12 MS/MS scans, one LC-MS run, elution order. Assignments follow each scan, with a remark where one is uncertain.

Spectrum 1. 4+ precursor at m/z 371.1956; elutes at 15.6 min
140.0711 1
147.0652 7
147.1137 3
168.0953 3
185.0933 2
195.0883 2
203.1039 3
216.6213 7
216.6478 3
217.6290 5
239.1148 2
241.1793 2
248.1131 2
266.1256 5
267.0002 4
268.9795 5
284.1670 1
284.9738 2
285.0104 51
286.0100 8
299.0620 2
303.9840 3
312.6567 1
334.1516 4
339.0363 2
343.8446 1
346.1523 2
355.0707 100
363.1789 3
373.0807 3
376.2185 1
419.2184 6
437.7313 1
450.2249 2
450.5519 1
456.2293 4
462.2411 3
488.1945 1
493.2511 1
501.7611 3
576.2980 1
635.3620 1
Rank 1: GHAPVEQQHITHK
How sure: fairly high
Molecular formula: C64H100N22O19; Bonds covered: 7 of 12; Protein match: VWFA and cache domain-containing protein 1 (CACHD1, F1N4N7); Position in protein: 872-884; Neutral mass: 1480.753 Da
Peak annotations:
140.0711 1 none
147.0652 7 none
147.1137 3 y1
168.0953 3 none
185.0933 2 none
195.0883 2 b2
203.1039 3 none
216.6213 7 none
216.6478 3 none
217.6290 5 none
239.1148 2 none
241.1793 2 none
248.1131 2 b3-H2O
266.1256 5 b3
267.0002 4 none
268.9795 5 none
284.1670 1 y2
284.9738 2 none
285.0104 51 none
286.0100 8 none
299.0620 2 none
303.9840 3 none
312.6567 1 none
334.1516 4 none
339.0363 2 none
343.8446 1 none
346.1523 2 none
355.0707 100 none
363.1789 3 b4
373.0807 3 none
376.2185 1 none
419.2184 6 none
437.7313 1 y7-NH3 2+
450.2249 2 none
450.5519 1 none
456.2293 4 none
462.2411 3 b5
488.1945 1 none
493.2511 1 none
501.7611 3 y8-H2O 2+
576.2980 1 none
635.3620 1 y5

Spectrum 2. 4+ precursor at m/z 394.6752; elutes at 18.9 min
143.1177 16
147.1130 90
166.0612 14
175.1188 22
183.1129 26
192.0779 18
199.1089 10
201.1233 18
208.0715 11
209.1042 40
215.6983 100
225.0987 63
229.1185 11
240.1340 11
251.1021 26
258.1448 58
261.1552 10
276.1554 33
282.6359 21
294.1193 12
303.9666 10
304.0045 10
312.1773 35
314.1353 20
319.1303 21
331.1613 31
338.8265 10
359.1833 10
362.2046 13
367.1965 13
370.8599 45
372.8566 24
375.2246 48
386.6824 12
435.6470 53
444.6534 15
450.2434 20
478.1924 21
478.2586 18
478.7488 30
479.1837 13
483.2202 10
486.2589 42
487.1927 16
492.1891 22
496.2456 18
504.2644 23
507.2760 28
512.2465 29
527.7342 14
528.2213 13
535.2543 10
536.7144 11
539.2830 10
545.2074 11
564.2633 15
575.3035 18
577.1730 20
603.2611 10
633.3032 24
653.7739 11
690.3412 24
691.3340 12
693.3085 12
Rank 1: AESGGTEEHSSEEVK
How sure: low
Neutral mass: 1574.672 Da
Peak annotations:
143.1177 16 none
147.1130 90 y1
166.0612 14 none
175.1188 22 none
183.1129 26 none
192.0779 18 none
199.1089 10 none
201.1233 18 none
208.0715 11 none
209.1042 40 none
215.6983 100 none
225.0987 63 none
229.1185 11 none
240.1340 11 none
251.1021 26 none
258.1448 58 none
261.1552 10 none
276.1554 33 none
282.6359 21 none
294.1193 12 none
303.9666 10 none
304.0045 10 none
312.1773 35 none
314.1353 20 none
319.1303 21 none
331.1613 31 y6-NH3 2+
338.8265 10 none
359.1833 10 none
362.2046 13 none
367.1965 13 none
370.8599 45 none
372.8566 24 none
375.2246 48 y3
386.6824 12 none
435.6470 53 none
444.6534 15 none
450.2434 20 none
478.1924 21 none
478.2586 18 none
478.7488 30 none
479.1837 13 none
483.2202 10 none
486.2589 42 y4-H2O
487.1927 16 none
492.1891 22 none
496.2456 18 none
504.2644 23 y4
507.2760 28 none
512.2465 29 none
527.7342 14 none
528.2213 13 none
535.2543 10 none
536.7144 11 b11 2+
539.2830 10 none
545.2074 11 none
564.2633 15 none
575.3035 18 none
577.1730 20 none
603.2611 10 none
633.3032 24 none
653.7739 11 none
690.3412 24 none
691.3340 12 none
693.3085 12 none

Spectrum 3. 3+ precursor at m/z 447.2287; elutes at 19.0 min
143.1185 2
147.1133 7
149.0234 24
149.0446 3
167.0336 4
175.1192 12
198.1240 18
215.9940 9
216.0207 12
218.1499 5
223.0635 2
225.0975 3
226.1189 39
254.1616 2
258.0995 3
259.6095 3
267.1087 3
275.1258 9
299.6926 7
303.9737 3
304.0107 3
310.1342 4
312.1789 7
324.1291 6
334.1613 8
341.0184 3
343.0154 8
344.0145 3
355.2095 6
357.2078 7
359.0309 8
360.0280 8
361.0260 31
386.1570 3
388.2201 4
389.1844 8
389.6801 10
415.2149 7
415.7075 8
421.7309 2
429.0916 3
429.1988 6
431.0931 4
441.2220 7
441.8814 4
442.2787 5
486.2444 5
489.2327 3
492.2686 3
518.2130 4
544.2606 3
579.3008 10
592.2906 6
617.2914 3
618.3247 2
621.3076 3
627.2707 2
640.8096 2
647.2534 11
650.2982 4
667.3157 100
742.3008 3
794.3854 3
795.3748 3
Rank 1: RPDEEDRPLGR
How sure: fairly high
Molecular formula: C54H90N20O20; Bonds covered: 8 of 10; Protein match: Junctional sarcoplasmic reticulum protein 1 (JSRP1, Q2YDF7); Position in protein: 317-327; Neutral mass: 1338.664 Da
Peak annotations:
143.1185 2 none
147.1133 7 none
149.0234 24 none
149.0446 3 none
167.0336 4 none
175.1192 12 y1
198.1240 18 none
215.9940 9 none
216.0207 12 none
218.1499 5 none
223.0635 2 none
225.0975 3 none
226.1189 39 none
254.1616 2 b2
258.0995 3 none
259.6095 3 none
267.1087 3 none
275.1258 9 none
299.6926 7 y5 2+
303.9737 3 none
304.0107 3 none
310.1342 4 none
312.1789 7 none
324.1291 6 none
334.1613 8 none
341.0184 3 none
343.0154 8 none
344.0145 3 none
355.2095 6 none
357.2078 7 y6 2+
359.0309 8 none
360.0280 8 none
361.0260 31 none
386.1570 3 none
388.2201 4 none
389.1844 8 none
389.6801 10 none
415.2149 7 none
415.7075 8 none
421.7309 2 y7 2+
429.0916 3 none
429.1988 6 none
431.0931 4 none
441.2220 7 prec-H2O 3+
441.8814 4 none
442.2787 5 y4
486.2444 5 y8 2+
489.2327 3 b8-H2O 2+
492.2686 3 none
518.2130 4 none
544.2606 3 none
579.3008 10 none
592.2906 6 y10 2+
617.2914 3 none
618.3247 2 none
621.3076 3 none
627.2707 2 b5
640.8096 2 none
647.2534 11 none
650.2982 4 none
667.3157 100 none
742.3008 3 b6
794.3854 3 none
795.3748 3 none

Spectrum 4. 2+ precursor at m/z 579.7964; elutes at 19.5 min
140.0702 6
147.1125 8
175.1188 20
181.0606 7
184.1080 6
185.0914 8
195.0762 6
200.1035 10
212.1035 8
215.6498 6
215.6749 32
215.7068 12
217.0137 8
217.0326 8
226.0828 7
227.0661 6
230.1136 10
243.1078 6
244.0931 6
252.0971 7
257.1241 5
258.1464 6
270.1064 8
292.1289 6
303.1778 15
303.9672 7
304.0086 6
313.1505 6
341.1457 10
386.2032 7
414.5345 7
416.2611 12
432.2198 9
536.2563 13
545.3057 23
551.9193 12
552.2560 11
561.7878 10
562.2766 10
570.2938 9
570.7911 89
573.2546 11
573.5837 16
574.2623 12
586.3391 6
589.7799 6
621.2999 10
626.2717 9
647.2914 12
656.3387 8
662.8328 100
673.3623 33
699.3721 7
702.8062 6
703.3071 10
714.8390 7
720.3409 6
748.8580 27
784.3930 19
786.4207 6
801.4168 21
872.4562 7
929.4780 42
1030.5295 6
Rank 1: QTGAQQELQR
How sure: high
Molecular formula: C46H79N17O18; Bonds covered: 9 of 9; Neutral mass: 1157.578 Da
Peak annotations:
140.0702 6 none
147.1125 8 none
175.1188 20 y1
181.0606 7 none
184.1080 6 none
185.0914 8 none
195.0762 6 none
200.1035 10 none
212.1035 8 b2-H2O
215.6498 6 none
215.6749 32 none
215.7068 12 none
217.0137 8 none
217.0326 8 none
226.0828 7 none
227.0661 6 none
230.1136 10 b2
243.1078 6 none
244.0931 6 none
252.0971 7 none
257.1241 5 internal-GAQ
258.1464 6 none
270.1064 8 b3-NH3
292.1289 6 none
303.1778 15 y2
303.9672 7 none
304.0086 6 none
313.1505 6 none
341.1457 10 b4-NH3
386.2032 7 none
414.5345 7 none
416.2611 12 y3
432.2198 9 none
536.2563 13 none
545.3057 23 y4
551.9193 12 none
552.2560 11 none
561.7878 10 none
562.2766 10 none
570.2938 9 none
570.7911 89 prec-H2O 2+
573.2546 11 none
573.5837 16 none
574.2623 12 none
586.3391 6 none
589.7799 6 none
621.2999 10 none
626.2717 9 none
647.2914 12 none
656.3387 8 y5-NH3
662.8328 100 none
673.3623 33 y5
699.3721 7 none
702.8062 6 none
703.3071 10 none
714.8390 7 none
720.3409 6 none
748.8580 27 none
784.3930 19 y6-NH3
786.4207 6 none
801.4168 21 y6
872.4562 7 y7
929.4780 42 y8
1030.5295 6 y9

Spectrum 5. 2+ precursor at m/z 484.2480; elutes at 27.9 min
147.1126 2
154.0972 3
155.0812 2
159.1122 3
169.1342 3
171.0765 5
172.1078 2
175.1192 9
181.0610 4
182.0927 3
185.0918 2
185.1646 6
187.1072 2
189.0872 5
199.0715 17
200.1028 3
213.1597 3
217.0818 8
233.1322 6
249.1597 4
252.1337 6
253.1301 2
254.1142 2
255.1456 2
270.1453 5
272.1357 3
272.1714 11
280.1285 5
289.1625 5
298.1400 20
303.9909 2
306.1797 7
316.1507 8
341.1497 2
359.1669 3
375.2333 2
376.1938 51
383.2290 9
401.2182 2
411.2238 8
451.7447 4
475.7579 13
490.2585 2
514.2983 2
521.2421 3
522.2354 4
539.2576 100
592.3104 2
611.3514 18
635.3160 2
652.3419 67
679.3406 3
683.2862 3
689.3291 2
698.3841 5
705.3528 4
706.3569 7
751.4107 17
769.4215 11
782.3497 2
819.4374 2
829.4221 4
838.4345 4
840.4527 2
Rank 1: ESVLYSNR
How sure: high
Molecular formula: C41H66N12O15; Bonds covered: 7 of 7; Protein match: Translocase of outer mitochondrial membrane 34 (TOMM34, A0ABI0NLH2); Position in protein: 50-57; Neutral mass: 966.481 Da
Peak annotations:
147.1126 2 none
154.0972 3 none
155.0812 2 none
159.1122 3 internal-SV-CO
169.1342 3 none
171.0765 5 none
172.1078 2 none
175.1192 9 y1
181.0610 4 none
182.0927 3 none
185.0918 2 none
185.1646 6 internal-VL-CO
187.1072 2 internal-SV
189.0872 5 a2
199.0715 17 b2-H2O
200.1028 3 none
213.1597 3 internal-VL
217.0818 8 b2
233.1322 6 none
249.1597 4 none
252.1337 6 none
253.1301 2 none
254.1142 2 none
255.1456 2 none
270.1453 5 none
272.1357 3 y2-NH3
272.1714 11 none
280.1285 5 none
289.1625 5 y2
298.1400 20 b3-H2O
303.9909 2 none
306.1797 7 none
316.1507 8 b3
341.1497 2 none
359.1669 3 y3-NH3
375.2333 2 none
376.1938 51 y3
383.2290 9 none
401.2182 2 none
411.2238 8 b4-H2O
451.7447 4 none
475.7579 13 none
490.2585 2 none
514.2983 2 none
521.2421 3 y4-H2O
522.2354 4 y4-NH3
539.2576 100 y4
592.3104 2 none
611.3514 18 none
635.3160 2 y5-NH3
652.3419 67 y5
679.3406 3 none
683.2862 3 none
689.3291 2 none
698.3841 5 none
705.3528 4 none
706.3569 7 none
751.4107 17 y6
769.4215 11 none
782.3497 2 none
819.4374 2 none
829.4221 4 none
838.4345 4 y7
840.4527 2 none
Probably co-isolated: QAASPLEPR, 2+, precursor 484.76. Ions: 200.1028 [b2], 272.1714 [y2], 514.2983 [y4], 611.3514 [y5], 698.3841 [y6], 769.4215 [y7], 840.4527 [y8]

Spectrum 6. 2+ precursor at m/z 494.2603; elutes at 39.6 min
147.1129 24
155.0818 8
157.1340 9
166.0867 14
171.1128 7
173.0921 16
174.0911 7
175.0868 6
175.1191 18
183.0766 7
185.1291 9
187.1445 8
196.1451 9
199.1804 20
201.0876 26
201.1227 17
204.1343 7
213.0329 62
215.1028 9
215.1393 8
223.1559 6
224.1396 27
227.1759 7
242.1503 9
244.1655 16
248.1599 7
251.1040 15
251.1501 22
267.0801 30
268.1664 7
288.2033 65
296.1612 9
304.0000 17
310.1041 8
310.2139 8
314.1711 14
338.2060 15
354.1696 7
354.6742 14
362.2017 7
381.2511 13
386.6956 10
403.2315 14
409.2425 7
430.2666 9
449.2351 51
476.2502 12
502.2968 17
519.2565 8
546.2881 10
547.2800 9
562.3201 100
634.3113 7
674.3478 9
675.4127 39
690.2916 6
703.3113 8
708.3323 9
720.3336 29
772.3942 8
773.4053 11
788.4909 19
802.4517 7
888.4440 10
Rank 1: VDVQELER
How sure: fairly high
Molecular formula: C41H70N12O16; Bonds covered: 5 of 7; Neutral mass: 986.506 Da
Peak annotations:
147.1129 24 none
155.0818 8 none
157.1340 9 none
166.0867 14 none
171.1128 7 none
173.0921 16 none
174.0911 7 none
175.0868 6 none
175.1191 18 y1
183.0766 7 none
185.1291 9 none
187.1445 8 none
196.1451 9 none
199.1804 20 none
201.0876 26 none
201.1227 17 none
204.1343 7 none
213.0329 62 none
215.1028 9 b2
215.1393 8 none
223.1559 6 none
224.1396 27 none
227.1759 7 none
242.1503 9 none
244.1655 16 none
248.1599 7 none
251.1040 15 none
251.1501 22 none
267.0801 30 none
268.1664 7 none
288.2033 65 none
296.1612 9 b3-H2O
304.0000 17 none
310.1041 8 none
310.2139 8 none
314.1711 14 b3
338.2060 15 none
354.1696 7 none
354.6742 14 none
362.2017 7 none
381.2511 13 none
386.6956 10 none
403.2315 14 none
409.2425 7 none
430.2666 9 none
449.2351 51 none
476.2502 12 none
502.2968 17 none
519.2565 8 none
546.2881 10 y4
547.2800 9 none
562.3201 100 none
634.3113 7 none
674.3478 9 y5
675.4127 39 none
690.2916 6 none
703.3113 8 none
708.3323 9 none
720.3336 29 none
772.3942 8 none
773.4053 11 none
788.4909 19 none
802.4517 7 none
888.4440 10 y7
Probably co-isolated: EALIISNTK, 2+, precursor 494.79. Ions: 147.1129 [y1], 201.0876 [b2], 248.1599 [y2], 362.2017 [y3], 449.2351 [y4], 562.3201 [y5], 788.4909 [y7]

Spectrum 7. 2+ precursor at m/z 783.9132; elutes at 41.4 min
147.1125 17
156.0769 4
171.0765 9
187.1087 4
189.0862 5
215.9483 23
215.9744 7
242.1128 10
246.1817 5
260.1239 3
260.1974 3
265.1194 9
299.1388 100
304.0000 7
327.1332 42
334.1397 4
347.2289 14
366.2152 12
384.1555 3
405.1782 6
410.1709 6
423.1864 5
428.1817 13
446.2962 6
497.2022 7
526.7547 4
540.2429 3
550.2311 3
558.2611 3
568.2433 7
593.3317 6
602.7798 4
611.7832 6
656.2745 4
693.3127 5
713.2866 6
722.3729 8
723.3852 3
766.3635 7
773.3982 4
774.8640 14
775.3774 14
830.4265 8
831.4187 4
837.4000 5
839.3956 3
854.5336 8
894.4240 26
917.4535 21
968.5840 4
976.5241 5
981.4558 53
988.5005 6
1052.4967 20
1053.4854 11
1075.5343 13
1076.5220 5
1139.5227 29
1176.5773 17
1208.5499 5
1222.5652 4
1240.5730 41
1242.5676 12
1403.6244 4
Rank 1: TGSDHTNPTSPLLVK
How sure: fairly high
Molecular formula: C67H111N19O24; Bonds covered: 5 of 14; Protein match: RALBP1 associated Eps domain containing 1 (REPS1, F6Q4T4); Position in protein: 473-487; Neutral mass: 1565.812 Da
Peak annotations:
147.1125 17 y1
156.0769 4 none
171.0765 9 none
187.1087 4 none
189.0862 5 none
215.9483 23 none
215.9744 7 none
242.1128 10 none
246.1817 5 y2
260.1239 3 none
260.1974 3 none
265.1194 9 none
299.1388 100 none
304.0000 7 none
327.1332 42 none
334.1397 4 none
347.2289 14 none
366.2152 12 none
384.1555 3 none
405.1782 6 none
410.1709 6 none
423.1864 5 none
428.1817 13 none
446.2962 6 none
497.2022 7 none
526.7547 4 none
540.2429 3 none
550.2311 3 none
558.2611 3 none
568.2433 7 none
593.3317 6 none
602.7798 4 none
611.7832 6 none
656.2745 4 none
693.3127 5 none
713.2866 6 b7
722.3729 8 none
723.3852 3 none
766.3635 7 none
773.3982 4 none
774.8640 14 none
775.3774 14 none
830.4265 8 none
831.4187 4 none
837.4000 5 none
839.3956 3 none
854.5336 8 y8
894.4240 26 none
917.4535 21 none
968.5840 4 y9
976.5241 5 none
981.4558 53 none
988.5005 6 none
1052.4967 20 none
1053.4854 11 none
1075.5343 13 none
1076.5220 5 none
1139.5227 29 none
1176.5773 17 none
1208.5499 5 b12
1222.5652 4 none
1240.5730 41 none
1242.5676 12 none
1403.6244 4 none
Probably co-isolated: YYTSASGDEM[+15.9949]VSLK, 2+, precursor 783.85. Ions: 260.1974 [y2], 327.1332 [b2], 347.2289 [y3], 428.1817 [b3], 446.2962 [y4], 593.3317 [y5], 722.3729 [y6], 837.4000 [y7], 894.4240 [y8], 981.4558 [y9], 1052.4967 [y10], 1139.5227 [y11], 1240.5730 [y12]

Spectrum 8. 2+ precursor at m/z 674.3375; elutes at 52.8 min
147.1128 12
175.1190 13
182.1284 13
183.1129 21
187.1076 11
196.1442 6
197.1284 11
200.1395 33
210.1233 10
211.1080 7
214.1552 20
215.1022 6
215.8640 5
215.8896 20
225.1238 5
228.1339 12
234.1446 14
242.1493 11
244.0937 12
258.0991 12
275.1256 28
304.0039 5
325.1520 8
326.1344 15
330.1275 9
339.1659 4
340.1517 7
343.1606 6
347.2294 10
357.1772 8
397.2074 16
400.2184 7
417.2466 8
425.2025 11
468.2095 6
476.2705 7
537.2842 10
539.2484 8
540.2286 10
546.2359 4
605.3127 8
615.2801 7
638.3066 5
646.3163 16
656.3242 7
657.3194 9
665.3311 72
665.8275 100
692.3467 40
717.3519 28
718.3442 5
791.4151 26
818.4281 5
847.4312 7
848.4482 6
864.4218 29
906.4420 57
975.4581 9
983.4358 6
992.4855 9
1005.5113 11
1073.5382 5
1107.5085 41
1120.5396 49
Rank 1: QVDVDVSEELSK
How sure: high
Molecular formula: C56H94N14O24; Bonds covered: 10 of 11; Protein match: A-kinase anchoring protein 12 (AKAP12, A0A3Q1MSB2); Position in protein: 851-862; Neutral mass: 1346.660 Da
Peak annotations:
147.1128 12 y1
175.1190 13 none
182.1284 13 none
183.1129 21 none
187.1076 11 internal-VS
196.1442 6 none
197.1284 11 none
200.1395 33 a2
210.1233 10 b2-H2O
211.1080 7 b2-NH3
214.1552 20 none
215.1022 6 internal-VD
215.8640 5 none
215.8896 20 none
225.1238 5 none
228.1339 12 b2
234.1446 14 y2
242.1493 11 none
244.0937 12 none
258.0991 12 none
275.1256 28 none
304.0039 5 none
325.1520 8 b3-H2O
326.1344 15 b3-NH3
330.1275 9 internal-DVD
339.1659 4 none
340.1517 7 none
343.1606 6 b3
347.2294 10 y3
357.1772 8 none
397.2074 16 none
400.2184 7 none
417.2466 8 none
425.2025 11 b4-NH3
468.2095 6 none
476.2705 7 y4
537.2842 10 none
539.2484 8 b5-H2O
540.2286 10 b5-NH3
546.2359 4 none
605.3127 8 y5
615.2801 7 none
638.3066 5 none
646.3163 16 none
656.3242 7 b6
657.3194 9 none
665.3311 72 prec-H2O 2+
665.8275 100 prec-NH3 2+
692.3467 40 y6
717.3519 28 none
718.3442 5 none
791.4151 26 y7
818.4281 5 none
847.4312 7 none
848.4482 6 none
864.4218 29 none
906.4420 57 y8
975.4581 9 none
983.4358 6 b9-H2O
992.4855 9 none
1005.5113 11 y9
1073.5382 5 none
1107.5085 41 none
1120.5396 49 y10

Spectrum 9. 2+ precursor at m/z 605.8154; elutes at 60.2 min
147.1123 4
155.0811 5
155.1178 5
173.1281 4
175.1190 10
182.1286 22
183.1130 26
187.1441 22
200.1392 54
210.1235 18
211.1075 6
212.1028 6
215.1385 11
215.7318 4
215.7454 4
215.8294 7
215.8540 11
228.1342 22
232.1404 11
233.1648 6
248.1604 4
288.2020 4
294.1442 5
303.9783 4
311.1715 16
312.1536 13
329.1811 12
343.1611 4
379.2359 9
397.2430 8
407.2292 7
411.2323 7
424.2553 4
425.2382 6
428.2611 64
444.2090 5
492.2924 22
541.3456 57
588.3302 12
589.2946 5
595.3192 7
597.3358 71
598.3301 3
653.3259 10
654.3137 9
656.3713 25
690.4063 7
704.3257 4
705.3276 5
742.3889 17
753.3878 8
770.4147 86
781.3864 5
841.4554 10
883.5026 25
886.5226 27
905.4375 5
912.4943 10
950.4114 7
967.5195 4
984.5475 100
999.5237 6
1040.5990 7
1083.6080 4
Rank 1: NPSAVFYSVAR
How sure: fairly high
Molecular formula: C55H83N15O16; Bonds covered: 6 of 10; Protein match: Gamma-glutamylcyclotransferase (GGCT, Q32LE4); Position in protein: 35-45; Neutral mass: 1209.616 Da
Peak annotations:
147.1123 4 none
155.0811 5 none
155.1178 5 none
173.1281 4 none
175.1190 10 y1
182.1286 22 none
183.1130 26 none
187.1441 22 none
200.1392 54 none
210.1235 18 none
211.1075 6 none
212.1028 6 b2
215.1385 11 none
215.7318 4 none
215.7454 4 none
215.8294 7 none
215.8540 11 none
228.1342 22 none
232.1404 11 none
233.1648 6 none
248.1604 4 none
288.2020 4 none
294.1442 5 none
303.9783 4 none
311.1715 16 none
312.1536 13 none
329.1811 12 none
343.1611 4 none
379.2359 9 none
397.2430 8 none
407.2292 7 none
411.2323 7 none
424.2553 4 none
425.2382 6 none
428.2611 64 none
444.2090 5 none
492.2924 22 none
541.3456 57 none
588.3302 12 none
589.2946 5 none
595.3192 7 y5
597.3358 71 none
598.3301 3 none
653.3259 10 none
654.3137 9 none
656.3713 25 none
690.4063 7 none
704.3257 4 none
705.3276 5 none
742.3889 17 y6
753.3878 8 none
770.4147 86 none
781.3864 5 none
841.4554 10 y7
883.5026 25 none
886.5226 27 none
905.4375 5 none
912.4943 10 y8
950.4114 7 none
967.5195 4 none
984.5475 100 none
999.5237 6 y9
1040.5990 7 none
1083.6080 4 none
Probably co-isolated: QVTINDLPVGR, 2+, precursor 606.34. Ions: 228.1342 [b2], 232.1404 [y2], 329.1811 [b3], 428.2611 [y4], 541.3456 [y5], 656.3713 [y6], 770.4147 [y7], 883.5026 [y8], 984.5475 [y9], 1083.6080 [y10]

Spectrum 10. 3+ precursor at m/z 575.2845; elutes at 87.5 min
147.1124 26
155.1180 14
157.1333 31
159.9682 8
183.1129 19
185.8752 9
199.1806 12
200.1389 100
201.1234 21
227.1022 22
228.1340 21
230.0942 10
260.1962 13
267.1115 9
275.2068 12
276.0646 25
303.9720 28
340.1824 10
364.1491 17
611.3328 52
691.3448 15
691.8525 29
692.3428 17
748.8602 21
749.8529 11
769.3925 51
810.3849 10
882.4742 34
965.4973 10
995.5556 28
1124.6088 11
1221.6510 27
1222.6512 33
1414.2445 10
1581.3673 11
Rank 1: NLDC[+57.0215]PELISEFMKK
How sure: high
Molecular formula: C75H122N18O24S2; Bonds covered: 9 of 13; Neutral mass: 1722.832 Da
Peak annotations:
147.1124 26 y1
155.1180 14 none
157.1333 31 none
159.9682 8 none
183.1129 19 internal-IS-H2O
185.8752 9 none
199.1806 12 none
200.1389 100 a2
201.1234 21 internal-IS
227.1022 22 internal-PE
228.1340 21 b2
230.0942 10 none
260.1962 13 none
267.1115 9 none
275.2068 12 y2
276.0646 25 internal-DC[+57.0215]
303.9720 28 none
340.1824 10 none
364.1491 17 internal-SEF
611.3328 52 y10 2+
691.3448 15 y11 2+
691.8525 29 none
692.3428 17 none
748.8602 21 y12 2+
749.8529 11 none
769.3925 51 y6
810.3849 10 none
882.4742 34 y7
965.4973 10 none
995.5556 28 y8
1124.6088 11 y9
1221.6510 27 y10
1222.6512 33 y10 M+1
1414.2445 10 none
1581.3673 11 none

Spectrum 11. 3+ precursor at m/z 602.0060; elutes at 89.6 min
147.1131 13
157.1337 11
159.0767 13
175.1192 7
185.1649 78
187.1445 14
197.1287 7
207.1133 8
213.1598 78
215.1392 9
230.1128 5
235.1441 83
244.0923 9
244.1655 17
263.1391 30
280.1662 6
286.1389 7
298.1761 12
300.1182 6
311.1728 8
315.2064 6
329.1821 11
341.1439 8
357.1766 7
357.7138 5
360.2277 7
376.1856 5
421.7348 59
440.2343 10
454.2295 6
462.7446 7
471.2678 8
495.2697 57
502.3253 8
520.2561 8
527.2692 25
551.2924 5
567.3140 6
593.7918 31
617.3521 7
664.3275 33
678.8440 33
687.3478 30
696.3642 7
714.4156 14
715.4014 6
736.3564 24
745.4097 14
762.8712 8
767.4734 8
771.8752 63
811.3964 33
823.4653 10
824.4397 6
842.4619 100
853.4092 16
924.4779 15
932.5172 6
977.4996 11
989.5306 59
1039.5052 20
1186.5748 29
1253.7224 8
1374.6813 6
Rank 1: SAAAIHPSLEIPM[+15.9949]LIPK
How sure: fairly high
Molecular formula: C82H138N20O23S; Bonds covered: 7 of 16; Protein match: Phosphoribosyl pyrophosphate synthase-associated protein 2 (PRPSAP2, A2VDS0); Position in protein: 233-249; Neutral mass: 1802.996 Da
Peak annotations:
147.1131 13 y1
157.1337 11 none
159.0767 13 b2
175.1192 7 none
185.1649 78 none
187.1445 14 none
197.1287 7 none
207.1133 8 none
213.1598 78 none
215.1392 9 none
230.1128 5 b3
235.1441 83 none
244.0923 9 none
244.1655 17 y2
263.1391 30 none
280.1662 6 none
286.1389 7 none
298.1761 12 none
300.1182 6 none
311.1728 8 none
315.2064 6 none
329.1821 11 none
341.1439 8 none
357.1766 7 none
357.7138 5 y6 2+
360.2277 7 none
376.1856 5 none
421.7348 59 none
440.2343 10 none
454.2295 6 none
462.7446 7 none
471.2678 8 none
495.2697 57 none
502.3253 8 none
520.2561 8 none
527.2692 25 none
551.2924 5 b6
567.3140 6 none
593.7918 31 none
617.3521 7 none
664.3275 33 none
678.8440 33 none
687.3478 30 none
696.3642 7 none
714.4156 14 y6
715.4014 6 none
736.3564 24 none
745.4097 14 none
762.8712 8 none
767.4734 8 none
771.8752 63 none
811.3964 33 none
823.4653 10 y15 2+
824.4397 6 none
842.4619 100 none
853.4092 16 none
924.4779 15 none
932.5172 6 none
977.4996 11 b10
989.5306 59 none
1039.5052 20 none
1186.5748 29 none
1253.7224 8 y11
1374.6813 6 none
Probably co-isolated: VYADGIFDLFHSGHAR, 3+, precursor 602.30. Ions: 175.1192 [y1], 263.1391 [b2], 440.2343 [y4], 527.2692 [y5], 664.3275 [y6], 811.3964 [y7], 924.4779 [y8], 1039.5052 [y9], 1186.5748 [y10]

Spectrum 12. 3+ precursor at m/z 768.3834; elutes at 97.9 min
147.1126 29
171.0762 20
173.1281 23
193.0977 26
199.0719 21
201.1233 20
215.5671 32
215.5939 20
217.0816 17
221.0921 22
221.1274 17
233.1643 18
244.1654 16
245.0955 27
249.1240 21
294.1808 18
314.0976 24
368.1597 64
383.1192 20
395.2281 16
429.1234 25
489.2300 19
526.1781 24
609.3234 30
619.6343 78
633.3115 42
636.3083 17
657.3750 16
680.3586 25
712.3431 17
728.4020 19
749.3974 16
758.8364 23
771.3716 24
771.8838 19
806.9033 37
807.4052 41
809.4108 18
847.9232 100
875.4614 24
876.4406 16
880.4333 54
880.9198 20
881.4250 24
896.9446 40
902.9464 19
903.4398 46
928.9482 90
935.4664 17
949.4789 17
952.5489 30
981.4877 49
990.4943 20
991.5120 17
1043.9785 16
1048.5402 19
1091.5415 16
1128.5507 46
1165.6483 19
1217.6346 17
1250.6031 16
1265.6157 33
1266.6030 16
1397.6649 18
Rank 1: GYFIQPTVFSDVTDDMRIAK
How sure: fairly high
Molecular formula: C104H159N25O32S; Bonds covered: 9 of 19; Protein match: Aldehyde dehydrogenase 1A1 (ALDH1A1, P48644); Position in protein: 379-398; Neutral mass: 2302.128 Da
Peak annotations:
147.1126 29 y1
171.0762 20 none
173.1281 23 none
193.0977 26 a2
199.0719 21 none
201.1233 20 y2-NH3
215.5671 32 none
215.5939 20 none
217.0816 17 none
221.0921 22 b2
221.1274 17 none
233.1643 18 none
244.1654 16 none
245.0955 27 none
249.1240 21 none
294.1808 18 none
314.0976 24 none
368.1597 64 b3
383.1192 20 none
395.2281 16 none
429.1234 25 none
489.2300 19 none
526.1781 24 none
609.3234 30 none
619.6343 78 none
633.3115 42 none
636.3083 17 none
657.3750 16 none
680.3586 25 none
712.3431 17 none
728.4020 19 none
749.3974 16 none
758.8364 23 none
771.3716 24 none
771.8838 19 none
806.9033 37 none
807.4052 41 b7
809.4108 18 none
847.9232 100 y15 2+
875.4614 24 none
876.4406 16 none
880.4333 54 none
880.9198 20 none
881.4250 24 none
896.9446 40 none
902.9464 19 y16-H2O 2+
903.4398 46 y16-NH3 2+
928.9482 90 none
935.4664 17 none
949.4789 17 y8
952.5489 30 none
981.4877 49 none
990.4943 20 none
991.5120 17 none
1043.9785 16 none
1048.5402 19 y9
1091.5415 16 none
1128.5507 46 none
1165.6483 19 none
1217.6346 17 none
1250.6031 16 y11
1265.6157 33 none
1266.6030 16 none
1397.6649 18 y12
Probably co-isolated: ESDDPM[+15.9949]AYIHFTAEGEVTFK, 3+, precursor 768.35. Ions: 217.0816 [b2], 294.1808 [y2], 395.2281 [y3], 680.3586 [y6], 981.4877 [y9], 1128.5507 [y10], 1265.6157 [y11]

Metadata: Biological source: Bos taurus. The sample: material: testes parenchyma. Cleaved with trypsin. Spectra were recorded on Q Exactive using HCD fragmentation.